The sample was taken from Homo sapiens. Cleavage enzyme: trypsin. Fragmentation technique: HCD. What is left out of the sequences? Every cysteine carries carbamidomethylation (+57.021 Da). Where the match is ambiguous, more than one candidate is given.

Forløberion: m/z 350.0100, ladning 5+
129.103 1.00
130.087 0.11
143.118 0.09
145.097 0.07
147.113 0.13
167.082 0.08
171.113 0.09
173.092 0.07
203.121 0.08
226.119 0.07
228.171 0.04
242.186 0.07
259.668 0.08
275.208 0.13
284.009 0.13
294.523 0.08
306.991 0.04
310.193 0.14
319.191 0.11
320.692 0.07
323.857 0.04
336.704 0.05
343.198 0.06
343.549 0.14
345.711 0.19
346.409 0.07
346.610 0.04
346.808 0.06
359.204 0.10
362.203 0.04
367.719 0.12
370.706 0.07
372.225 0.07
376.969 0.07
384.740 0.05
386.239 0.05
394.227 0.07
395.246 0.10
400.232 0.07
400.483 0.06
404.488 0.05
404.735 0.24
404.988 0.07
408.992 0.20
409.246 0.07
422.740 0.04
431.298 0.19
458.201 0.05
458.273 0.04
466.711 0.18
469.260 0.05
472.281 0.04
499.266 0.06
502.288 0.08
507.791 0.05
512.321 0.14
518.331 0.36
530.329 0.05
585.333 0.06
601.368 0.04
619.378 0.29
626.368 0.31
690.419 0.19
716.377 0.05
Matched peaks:
147.113	y1
275.208	y2
431.298	y4
518.331	y5
259.668	y5++
619.378	y6
310.193	y6++
690.419	y7
345.711	y7++
395.246	y8++
469.260	y13+++
502.288	y14+++
242.186	b2
129.103	y1-H2O
130.087	y1-NH3
601.368	y6-H2O
336.704	y7-H2O++
386.239	y8-H2O++
346.409	precursor-H2O^5
346.610	precursor-NH3^5
343.198	KVD internal
372.225	SGVK internal
346.808	precursor-NH3^5 iso1
Rank 1: LKVDKNKMVATSGVKK
Confidence: very likely
Modified residues: none
Taxon: Homo sapiens
Observed mass: 1745.014 Da